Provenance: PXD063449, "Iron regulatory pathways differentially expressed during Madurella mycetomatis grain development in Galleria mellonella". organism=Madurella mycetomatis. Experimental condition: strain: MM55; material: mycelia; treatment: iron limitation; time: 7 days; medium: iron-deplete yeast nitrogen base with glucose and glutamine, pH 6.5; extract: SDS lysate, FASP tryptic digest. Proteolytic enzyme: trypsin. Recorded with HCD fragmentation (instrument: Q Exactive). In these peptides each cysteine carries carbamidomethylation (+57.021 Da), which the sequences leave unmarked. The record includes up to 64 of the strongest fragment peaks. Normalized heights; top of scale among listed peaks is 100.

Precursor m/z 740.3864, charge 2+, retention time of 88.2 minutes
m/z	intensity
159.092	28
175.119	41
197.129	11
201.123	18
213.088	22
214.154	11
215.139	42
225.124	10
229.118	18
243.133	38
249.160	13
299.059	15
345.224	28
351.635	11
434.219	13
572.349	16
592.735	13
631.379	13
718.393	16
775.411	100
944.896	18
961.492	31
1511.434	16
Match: ELYLWPFADAVR
Confidence: highly likely
PTMs: none
Chemical formula: C72H102N16O18
Monoisotopic mass: 1478.7558 Da
Backbone bonds with an ion: 5 of 11
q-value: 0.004
Precursor neutral mass: 1478.758 Da
Specificity: one end was not made by the enzyme
Order not shown by the fragments: E1-L2, Y3-L4, P6-D9, A10-V11
What each peak is:
775.411  y7
215.139  a2
175.119  y1
243.133  b2
961.492  y8
345.224  y3
159.092  W immonium
225.124  b2-H2O